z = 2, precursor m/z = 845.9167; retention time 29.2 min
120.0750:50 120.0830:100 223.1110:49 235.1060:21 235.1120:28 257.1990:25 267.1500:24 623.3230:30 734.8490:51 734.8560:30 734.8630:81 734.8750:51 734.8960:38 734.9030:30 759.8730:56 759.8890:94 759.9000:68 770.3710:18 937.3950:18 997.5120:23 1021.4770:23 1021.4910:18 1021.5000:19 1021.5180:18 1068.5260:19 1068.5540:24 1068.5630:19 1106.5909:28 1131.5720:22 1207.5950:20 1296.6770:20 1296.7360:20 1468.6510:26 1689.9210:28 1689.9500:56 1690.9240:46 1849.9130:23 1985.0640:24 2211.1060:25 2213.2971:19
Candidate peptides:
#1 GDFFRATSRLTTDFG	highly likely
Modifications: none; Calculated mass: 1689.8111 Da; Backbone bonds with an ion: 4 of 14; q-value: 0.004; Taxon: Homo sapiens; Neutral mass: 1689.819 Da
Assignments: imm F at 120.0830 | y2 at 223.1110 | b13²⁺ at 734.8630 | y13²⁺ at 759.8890 | y9 at 997.5120 | b9-NH3 at 1021.4910 | y10 at 1068.5260 | y11-NH3 at 1207.5950

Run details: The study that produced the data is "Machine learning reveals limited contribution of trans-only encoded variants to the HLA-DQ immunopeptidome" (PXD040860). Source species: Homo sapiens. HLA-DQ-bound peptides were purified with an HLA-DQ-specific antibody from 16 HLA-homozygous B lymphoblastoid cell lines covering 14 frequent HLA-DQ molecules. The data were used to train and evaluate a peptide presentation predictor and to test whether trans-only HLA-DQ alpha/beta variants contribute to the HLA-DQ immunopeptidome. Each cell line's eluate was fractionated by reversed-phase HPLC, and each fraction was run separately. Sample details: run type: fraction series; strain: IHW09043; material: HLA-homozygous B lymphoblastoid cells; medium: RPMI with 15% fetal bovine serum and sodium pyruvate; extract: HLA-DQ-bound peptides (SPVL3 antibody affinity eluate); fraction: RP-HPLC fraction 23. The peptides under study were measured in the absence of a protease digestion step. The instrument in this experiment was TripleTOF 5600.